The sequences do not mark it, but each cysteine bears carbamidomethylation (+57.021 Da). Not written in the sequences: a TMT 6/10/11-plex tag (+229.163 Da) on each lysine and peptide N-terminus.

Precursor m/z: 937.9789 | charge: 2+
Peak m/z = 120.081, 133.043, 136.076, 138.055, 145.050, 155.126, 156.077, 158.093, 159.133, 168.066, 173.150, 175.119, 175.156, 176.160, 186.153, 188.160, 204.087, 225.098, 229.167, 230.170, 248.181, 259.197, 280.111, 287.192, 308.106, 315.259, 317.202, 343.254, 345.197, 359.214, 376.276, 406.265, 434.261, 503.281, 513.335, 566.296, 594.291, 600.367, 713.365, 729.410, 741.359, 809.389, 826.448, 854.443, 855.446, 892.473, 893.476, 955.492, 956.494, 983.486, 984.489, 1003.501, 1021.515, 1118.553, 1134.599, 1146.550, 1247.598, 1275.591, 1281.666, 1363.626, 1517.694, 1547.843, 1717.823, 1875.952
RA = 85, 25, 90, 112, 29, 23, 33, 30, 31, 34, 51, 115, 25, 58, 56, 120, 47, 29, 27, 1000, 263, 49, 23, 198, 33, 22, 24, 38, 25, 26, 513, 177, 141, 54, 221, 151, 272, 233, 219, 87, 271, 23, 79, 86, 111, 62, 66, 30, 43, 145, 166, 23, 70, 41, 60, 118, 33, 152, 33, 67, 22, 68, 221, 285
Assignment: GFCFLEYESHK
Posterior probability: 99%
Other possibilities: none close
Modified residues: only the fixed ones; Chemical formula: C81[13C]8H129N17[15N]2O23S; Theoretical neutral mass: 1873.9439 Da; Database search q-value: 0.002; Order not shown by the fragments: none
Fragment annotation: 120.081 [Imm-F], 133.043 [Imm-C(cam)], 136.076 [Imm-Y], 225.098 [int. SH], 230.170 [tag ion], 259.197 [a1], 280.111 [int. FC-CO], 287.192 [b1], 308.106 [int. FC], 376.276 [y1], 406.265 [a2], 434.261 [b2], 513.335 [y2], 566.296 [a3], 594.291 [b3], 600.367 [y3], 713.365 [a4], 729.410 [y4], 741.359 [b4], 826.448 [a5], 854.443 [b5], 892.473 [y5], 893.476 [y5+i], 955.492 [a6], 983.486 [b6], 984.489 [b6+i], 1003.501 [y6-H2O], 1021.515 [y6], 1118.553 [a7], 1134.599 [y7], 1146.550 [b7], 1247.598 [a8], 1275.591 [b8], 1281.666 [y8]

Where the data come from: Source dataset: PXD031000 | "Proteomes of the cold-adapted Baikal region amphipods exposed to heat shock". Sample details: organism: Eulimnogammarus cyaneus; material: whole body; mixed conditions: heat shock (24.6 °C, 24 h), control 6 °C before and after exposition, pooled reference. The digesting enzyme was trypsin. Measured on Q Exactive. Processing: isotope clusters collapsed and converted to charge 1; other peaks left as measured.